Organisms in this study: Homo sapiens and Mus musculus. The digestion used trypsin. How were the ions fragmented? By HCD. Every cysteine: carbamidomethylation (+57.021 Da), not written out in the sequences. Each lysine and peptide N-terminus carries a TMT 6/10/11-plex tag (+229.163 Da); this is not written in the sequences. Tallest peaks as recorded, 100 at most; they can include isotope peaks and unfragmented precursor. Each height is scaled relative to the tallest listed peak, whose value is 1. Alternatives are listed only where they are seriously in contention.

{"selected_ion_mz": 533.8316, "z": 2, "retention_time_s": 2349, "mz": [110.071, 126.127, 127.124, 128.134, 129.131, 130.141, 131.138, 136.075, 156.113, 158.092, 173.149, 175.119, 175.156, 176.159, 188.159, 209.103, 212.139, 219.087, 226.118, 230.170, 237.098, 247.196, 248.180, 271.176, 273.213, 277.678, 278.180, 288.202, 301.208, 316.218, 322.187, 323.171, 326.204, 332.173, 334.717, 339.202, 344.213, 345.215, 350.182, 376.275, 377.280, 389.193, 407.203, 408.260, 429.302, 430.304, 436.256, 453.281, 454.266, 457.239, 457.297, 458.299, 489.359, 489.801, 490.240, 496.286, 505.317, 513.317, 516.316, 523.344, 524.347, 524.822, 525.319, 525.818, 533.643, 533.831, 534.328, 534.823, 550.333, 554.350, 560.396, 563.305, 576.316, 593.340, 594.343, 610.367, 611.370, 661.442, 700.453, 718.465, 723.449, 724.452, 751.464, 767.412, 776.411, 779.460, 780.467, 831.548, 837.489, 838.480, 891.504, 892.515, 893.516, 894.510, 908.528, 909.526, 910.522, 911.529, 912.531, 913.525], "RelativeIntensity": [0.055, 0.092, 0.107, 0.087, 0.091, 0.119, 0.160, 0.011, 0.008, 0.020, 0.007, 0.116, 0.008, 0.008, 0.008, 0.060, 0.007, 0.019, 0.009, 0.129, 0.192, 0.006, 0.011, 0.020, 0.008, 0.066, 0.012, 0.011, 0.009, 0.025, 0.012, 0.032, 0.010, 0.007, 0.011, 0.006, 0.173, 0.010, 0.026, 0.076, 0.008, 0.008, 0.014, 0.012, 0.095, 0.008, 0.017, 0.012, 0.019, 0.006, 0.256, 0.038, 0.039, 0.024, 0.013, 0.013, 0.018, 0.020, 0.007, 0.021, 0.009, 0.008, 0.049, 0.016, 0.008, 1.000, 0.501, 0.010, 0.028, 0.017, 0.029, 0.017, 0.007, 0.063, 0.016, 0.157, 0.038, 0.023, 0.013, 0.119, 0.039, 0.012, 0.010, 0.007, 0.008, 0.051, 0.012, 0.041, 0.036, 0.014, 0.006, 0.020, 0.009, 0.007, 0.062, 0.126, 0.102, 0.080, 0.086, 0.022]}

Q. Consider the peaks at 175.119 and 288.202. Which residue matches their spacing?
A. The gap comes to 113.083. The residue that fits is leucine or isoleucine (L/I), residue mass 113.084.

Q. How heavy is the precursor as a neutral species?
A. Neutral mass = 2 × (m/z − 1.00728) = 1065.649 Da.

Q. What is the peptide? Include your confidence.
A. NIPPQLR - 0.95

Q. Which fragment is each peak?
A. 533.831 [precursor^2], 534.328 [precursor^2 13C], 457.297 [b2], 344.213 [b1], 131.138 [tag reporter], 610.367 [y5], 230.170 [whole tag], 130.141 [tag reporter], 175.119 [y1], 127.124 [tag reporter], 429.302 [a2], 126.127 [tag reporter], 129.131 [tag reporter], 128.134 [tag reporter], 593.340 [y5-NH3], 779.460 [b5], 525.319 [precursor-NH3^2], 723.449 [y6], 611.370 [y5 13C], 458.299 [b2 13C], 323.171 [int. PPQ], 316.218 [a1], 158.092 [y1-NH3], 513.317 [y4], 271.176 [y2-NH3], 554.350 [b3], 436.256 [int. IPPQ], 594.343 [y5-NH3 13C], 525.818 [precursor-NH3^2 13C], 496.286 [y4-NH3], 724.452 [y6 13C], 780.467 [b5 13C], 288.202 [y2], 345.215 [b1 13C], 751.464 [a5], 430.304 [a2 13C], 524.822 [precursor-H2O^2], 339.202 [int. PQL]

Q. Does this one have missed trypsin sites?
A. There are none.

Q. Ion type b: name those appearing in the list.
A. b1, b2, b3 and b5.

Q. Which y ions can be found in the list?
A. y1, y2, y4, y5 and y6.